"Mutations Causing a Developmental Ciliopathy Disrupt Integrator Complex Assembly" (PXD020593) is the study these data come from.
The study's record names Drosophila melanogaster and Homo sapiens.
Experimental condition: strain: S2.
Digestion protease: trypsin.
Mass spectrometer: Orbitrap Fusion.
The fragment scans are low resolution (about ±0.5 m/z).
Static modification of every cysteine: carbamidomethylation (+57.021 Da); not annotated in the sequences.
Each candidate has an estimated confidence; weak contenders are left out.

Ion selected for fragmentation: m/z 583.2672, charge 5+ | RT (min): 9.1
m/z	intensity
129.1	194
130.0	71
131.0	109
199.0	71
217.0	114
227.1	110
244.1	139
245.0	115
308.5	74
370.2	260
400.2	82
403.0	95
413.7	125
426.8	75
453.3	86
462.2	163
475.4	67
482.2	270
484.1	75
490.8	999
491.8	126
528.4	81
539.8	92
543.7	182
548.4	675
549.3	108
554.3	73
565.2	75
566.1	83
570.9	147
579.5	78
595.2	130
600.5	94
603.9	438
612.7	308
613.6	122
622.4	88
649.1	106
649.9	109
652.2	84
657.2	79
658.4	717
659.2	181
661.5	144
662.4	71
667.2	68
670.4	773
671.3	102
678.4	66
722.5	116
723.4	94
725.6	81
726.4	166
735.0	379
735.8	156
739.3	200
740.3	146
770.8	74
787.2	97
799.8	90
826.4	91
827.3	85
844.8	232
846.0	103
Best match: ASEDKKPSENNDEEDEDGPSPNKRPK, firm, 99%
Mass error: -2.5 ppm; Matched intensity: 42%; Backbone bonds with an ion: 13 of 25; Observed mass: 2911.300 Da; Order not shown by the fragments: A1-D4, K5-N10, N11-D12, D17-G18, P21-N22, P25-K26
Interpreted peaks:
129.1	194	y1-H2O
130.0	71	n/a
131.0	109	a2
199.0	71	n/a
217.0	114	n/a
227.1	110	n/a
244.1	139	y2
245.0	115	n/a
308.5	74	n/a
370.2	260	n/a
400.2	82	y3
403.0	95	b4
413.7	125	n/a
426.8	75	n/a
453.3	86	n/a
462.2	163	y8^2
475.4	67	n/a
482.2	270	n/a
484.1	75	n/a
490.8	999	n/a
491.8	126	n/a
528.4	81	y4
539.8	92	n/a
543.7	182	b10^2
548.4	675	y10^2
549.3	108	n/a
554.3	73	n/a
565.2	75	n/a
566.1	83	n/a
570.9	147	n/a
579.5	78	n/a
595.2	130	n/a
600.5	94	n/a
603.9	438	n/a
612.7	308	y11^2
613.6	122	n/a
622.4	88	n/a
649.1	106	n/a
649.9	109	n/a
652.2	84	n/a
657.2	79	n/a
658.4	717	b12^2
659.2	181	n/a
661.5	144	n/a
662.4	71	n/a
667.2	68	n/a
670.4	773	y12^2
671.3	102	n/a
678.4	66	n/a
722.5	116	n/a
723.4	94	n/a
725.6	81	n/a
726.4	166	n/a
735.0	379	y13^2
735.8	156	n/a
739.3	200	y6
740.3	146	n/a
770.8	74	n/a
787.2	97	b14^2
799.8	90	n/a
826.4	91	y7
827.3	85	n/a
844.8	232	b15^2
846.0	103	n/a